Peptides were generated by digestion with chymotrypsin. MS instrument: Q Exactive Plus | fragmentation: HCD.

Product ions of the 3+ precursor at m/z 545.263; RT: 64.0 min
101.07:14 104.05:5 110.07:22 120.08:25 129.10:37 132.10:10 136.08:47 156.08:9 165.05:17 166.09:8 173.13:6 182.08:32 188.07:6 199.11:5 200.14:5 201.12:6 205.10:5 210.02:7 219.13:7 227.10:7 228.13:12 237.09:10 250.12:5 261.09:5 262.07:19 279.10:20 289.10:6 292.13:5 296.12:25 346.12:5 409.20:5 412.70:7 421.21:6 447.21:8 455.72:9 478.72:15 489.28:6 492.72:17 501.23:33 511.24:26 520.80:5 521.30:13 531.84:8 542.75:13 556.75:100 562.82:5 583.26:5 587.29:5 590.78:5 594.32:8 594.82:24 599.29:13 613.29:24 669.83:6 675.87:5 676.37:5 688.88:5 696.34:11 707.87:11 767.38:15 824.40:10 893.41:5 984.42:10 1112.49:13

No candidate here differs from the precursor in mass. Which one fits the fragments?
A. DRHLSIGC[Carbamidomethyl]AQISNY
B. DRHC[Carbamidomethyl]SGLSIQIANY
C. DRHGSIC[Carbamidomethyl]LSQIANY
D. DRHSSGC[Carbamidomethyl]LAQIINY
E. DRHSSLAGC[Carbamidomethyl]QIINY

E, that is, DRHSSLAGC[Carbamidomethyl]QIINY. How many b and y ions does each candidate match? 6 for A, 5 for B, 5 for C, 12 for D and 16 for E.

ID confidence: 99%
Peak labels:
m/z 182.08: y1
m/z 296.12: y2
m/z 409.20: b3
m/z 205.10: b3 2+
m/z 583.26: b5
m/z 292.13: b5 2+
m/z 696.34: b6
m/z 767.38: b7
m/z 824.40: b8
m/z 412.70: b8 2+
m/z 984.42: b9
m/z 492.72: b9 2+
m/z 1112.49: b10
m/z 556.75: b10 2+
m/z 613.29: b11 2+
m/z 669.83: b12 2+
m/z 279.10: y2-NH3
m/z 173.13: int(SL-CO)
m/z 200.14: int(IN-CO)
m/z 201.12: int(SL)
m/z 228.13: int(IN)
m/z 289.10: int(C[Carbamidomethyl]Q)
m/z 346.12: int(GC[Carbamidomethyl]Q)
m/z 101.07: imm. Q
m/z 110.07: imm. H
m/z 136.08: imm. Y